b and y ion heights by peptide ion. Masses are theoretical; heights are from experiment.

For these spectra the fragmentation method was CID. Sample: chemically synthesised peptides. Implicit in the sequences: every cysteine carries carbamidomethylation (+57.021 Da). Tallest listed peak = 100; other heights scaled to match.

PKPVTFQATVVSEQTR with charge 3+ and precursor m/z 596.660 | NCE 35
175.119 3 y1
226.155 16 b2
262.166 2 b5(2+)
267.138 5 y4(2+)
276.167 13 y2
323.208 1 b3
360.188 6 y6(2+)
399.729 6 b7(2+)
404.225 19 y3
409.722 8 y7(2+)
422.276 8 b4
435.248 9 b8(2+)
460.246 16 y8(2+)
485.771 14 b9(2+)
495.764 5 y9(2+)
523.324 17 b5
533.268 38 y4
535.306 63 b10(2+)
584.840 88 b11(2+)
620.300 89 y5
628.356 19 b12(2+)
633.328 3 y11(2+)
670.392 9 b6
683.852 7 y12(2+)
692.877 9 b13(2+)
719.368 100 y6
733.386 3 y13(2+)
756.906 14 b14(2+)
781.912 38 y14(2+)
798.451 11 b7
807.430 8 b15(2+)
818.437 16 y7
869.488 9 b8
919.484 10 y8
970.536 7 b9
990.521 9 y9
1069.604 7 b10
1168.672 1 b11
1255.704 1 b12
1366.696 1 y12
1384.747 1 b13

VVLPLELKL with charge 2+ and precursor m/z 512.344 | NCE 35
199.144 41 b2
251.665 1 y4(2+)
260.197 17 y2
308.207 1 y5(2+)
312.228 28 b3
356.734 5 y6(2+)
373.281 4 y3
409.281 1 b4
413.276 51 y7(2+)
446.797 16 b8(2+)
462.810 1 y8(2+)
502.324 2 y4
522.365 1 b5
615.408 1 y5
651.408 6 b6
712.460 100 y6
764.492 30 b7
825.544 85 y7
892.587 7 b8
924.613 2 y8

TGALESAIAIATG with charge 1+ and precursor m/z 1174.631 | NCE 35
343.198 1 b4
361.208 1 y4
432.245 1 y5
472.240 2 b5
545.329 1 y6
559.272 1 b6
616.366 1 y7
630.309 4 b7
703.398 1 y8
743.393 17 b8
814.430 52 b9
832.441 1 y9
927.515 100 b10
945.525 1 y10
998.552 79 b11
1016.562 1 y11
1073.584 1 y12
1099.599 100 b12

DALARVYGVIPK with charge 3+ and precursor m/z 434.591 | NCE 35
147.113 1 y1
179.128 1 y3(2+)
187.071 11 b2
228.663 1 y4(2+)
244.166 1 y2
257.173 1 y5(2+)
264.150 1 b5(2+)
300.155 7 b3
313.685 2 b6(2+)
338.705 3 y6(2+)
357.250 2 y3
371.193 1 b4
388.239 1 y7(2+)
395.216 2 b7(2+)
423.727 1 b8(2+)
456.318 1 y4
466.290 5 y8(2+)
473.261 1 b9(2+)
501.808 56 y9(2+)
513.340 8 y5
527.294 1 b5
529.803 1 b10(2+)
558.350 100 y10(2+)
578.330 1 b11(2+)
593.869 1 y11(2+)
626.362 1 b6
676.403 3 y6
775.471 1 y7
789.425 1 b7
846.447 1 b8
945.515 1 b9

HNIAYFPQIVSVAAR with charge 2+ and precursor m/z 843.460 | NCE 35
246.156 1 y2
252.109 7 b2
317.193 2 y3
358.227 1 y7(2+)
365.193 9 b3
416.262 1 y4
422.211 1 b7(2+)
422.256 1 y8(2+)
436.230 12 b4
470.782 1 y9(2+)
486.240 3 b8(2+)
503.294 7 y5
544.317 1 y10(2+)
592.317 1 b10(2+)
599.294 21 b5
602.362 7 y6
625.848 1 y11(2+)
661.367 1 y12(2+)
685.367 1 b12(2+)
715.446 4 y7
717.909 1 y13(2+)
746.362 46 b6
756.404 1 b14(2+)
774.930 3 y14(2+)
843.415 1 b7
843.505 1 y8
940.557 100 y9
971.473 1 b8
1084.557 4 b9
1087.626 66 y10
1183.626 6 b10
1250.689 43 y11
1270.658 1 b11
1321.726 52 y12
1369.726 2 b12
1434.810 32 y13
1440.763 1 b13
1511.801 2 b14
1548.853 6 y14

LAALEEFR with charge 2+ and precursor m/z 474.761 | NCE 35
175.119 2 y1
185.128 31 b2
256.166 23 b3
290.640 1 y4(2+)
322.187 9 y2
347.182 1 y5(2+)
369.250 18 b4
382.701 13 y6(2+)
418.219 2 y7(2+)
451.230 16 y3
498.292 7 b5
580.273 56 y4
627.335 5 b6
693.357 30 y5
764.394 100 y6
774.403 2 b7
835.431 10 y7

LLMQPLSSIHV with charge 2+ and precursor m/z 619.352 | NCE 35
227.175 11 b2
255.145 3 y2
328.192 1 y6(2+)
358.216 6 b3
368.229 1 y3
376.719 2 y7(2+)
440.748 3 y8(2+)
455.261 7 y4
486.274 22 b4
506.268 34 y9(2+)
542.293 7 y5
560.813 9 b10(2+)
562.810 5 y10(2+)
583.327 2 b5
655.377 2 y6
696.411 3 b6
752.430 100 y7
783.443 4 b7
870.475 1 b8
880.489 11 y8
983.559 2 b9
1011.529 20 y9
1120.618 1 b10
1124.613 1 y10

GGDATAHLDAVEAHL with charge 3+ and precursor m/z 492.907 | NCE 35
230.077 18 b3
235.124 1 y4(2+)
269.161 3 y2
284.658 12 y5(2+)
301.114 18 b4
305.633 1 b7(2+)
320.177 6 y6(2+)
340.198 12 y3
362.175 14 b8(2+)
377.690 3 y7(2+)
402.162 16 b5
419.688 15 b9(2+)
434.232 8 y8(2+)
455.207 49 b10(2+)
469.241 50 y4
473.199 3 b6
502.762 9 y9(2+)
504.741 19 b11(2+)
538.280 52 y10(2+)
568.309 19 y5
569.262 13 b12(2+)
588.804 98 y11(2+)
604.781 1 b13(2+)
610.258 4 b7
624.323 85 y12(2+)
639.346 15 y6
673.310 56 b14(2+)
681.836 100 y13(2+)
710.347 1 y14(2+)
723.342 2 b8
754.373 6 y7
838.369 5 b9
867.457 2 y8
909.406 9 b10
1004.516 1 y9
1008.474 1 b11

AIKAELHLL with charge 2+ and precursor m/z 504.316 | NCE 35
185.128 8 b2
245.186 14 y2
248.168 1 y4(2+)
257.155 1 b5(2+)
313.223 3 b3
348.208 1 y6(2+)
382.227 100 b7(2+)
382.245 100 y3
384.261 8 b4
412.255 89 y7(2+)
438.769 83 b8(2+)
468.797 8 y8(2+)
495.329 32 y4
513.303 9 b5
624.372 10 y5
626.387 12 b6
695.409 45 y6
763.446 33 b7
823.504 28 y7
876.530 1 b8
936.588 1 y8

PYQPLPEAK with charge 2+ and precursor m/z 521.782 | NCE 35
218.150 8 y2
222.626 1 y4(2+)
261.123 23 b2
279.168 1 y5(2+)
347.193 1 y3
389.182 59 b3
391.724 2 y7(2+)
444.245 11 y4
473.256 2 y8(2+)
486.235 1 b4
557.329 2 y5
599.319 5 b5
654.382 100 y6
782.441 25 y7
825.414 14 b7
896.451 2 b8
945.504 4 y8

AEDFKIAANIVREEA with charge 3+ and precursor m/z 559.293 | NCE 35
201.087 12 b2
219.098 1 y2
302.158 3 y5(2+)
316.114 4 b3
348.140 1 y3
358.701 4 y6(2+)
388.203 2 b7(2+)
415.722 7 y7(2+)
423.721 3 b8(2+)
451.241 5 y8(2+)
463.182 6 b4
480.743 23 b9(2+)
486.759 5 y9(2+)
504.241 23 y4
537.285 39 b10(2+)
543.301 2 y10(2+)
586.819 8 b11(2+)
591.277 2 b5
603.310 100 y5
607.349 6 y11(2+)
664.870 10 b12(2+)
680.883 18 y12(2+)
704.361 2 b6
716.394 11 y6
729.391 23 b13(2+)
738.396 95 y13(2+)
775.398 5 b7
793.912 60 b14(2+)
802.918 3 y14(2+)
830.437 5 y7
846.436 7 b8
901.474 2 y8
960.479 27 b9
972.511 1 y9
1073.563 4 b10
1085.595 1 y10

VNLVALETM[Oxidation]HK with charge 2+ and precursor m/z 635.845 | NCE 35
214.119 21 b2
284.172 5 y2
327.203 40 b3
331.152 1 y5(2+)
423.213 4 y7(2+)
426.271 14 b4
431.207 7 y3
472.747 10 y8(2+)
497.308 11 b5
529.289 26 y9(2+)
532.255 24 y4
586.311 19 y10(2+)
610.392 10 b6
661.297 31 y5
739.435 9 b7
774.381 42 y6
840.483 3 b8
845.419 100 y7
944.487 39 y8
987.518 2 b9
1057.571 11 y9
1124.577 10 b10
1171.614 1 y10

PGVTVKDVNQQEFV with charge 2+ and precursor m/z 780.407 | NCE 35
254.150 4 b3
265.155 4 y2
349.198 1 b7(2+)
355.198 7 b4
394.197 1 y3
398.732 1 b8(2+)
454.266 18 b5
519.783 1 b10(2+)
522.256 6 y4
553.777 1 y9(2+)
582.361 15 b6
583.812 7 b11(2+)
603.312 3 y10(2+)
648.333 48 b12(2+)
650.314 7 y5
653.836 1 y11(2+)
697.388 9 b7
703.370 4 y12(2+)
721.867 100 b13(2+)
764.357 11 y6
796.456 22 b8
863.426 4 y7
910.499 14 b9
978.453 4 y8
1038.558 19 b10
1106.548 13 y9
1166.616 17 b11
1205.616 6 y10
1295.659 10 b12
1306.664 5 y11
1405.732 1 y12
1442.727 1 b13

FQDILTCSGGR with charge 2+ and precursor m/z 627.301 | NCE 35
232.140 1 y2
276.134 29 b2
289.162 6 y3
319.140 2 y6(2+)
376.194 15 y4
391.161 41 b3
432.224 2 y8(2+)
504.245 42 b4
536.225 34 y5
553.767 13 y10(2+)
637.272 78 y6
718.377 21 b6
750.356 88 y7
863.440 30 y8
878.408 10 b7
965.440 9 b8
978.467 100 y9
1022.461 4 b9
1079.483 4 b10
1106.526 10 y10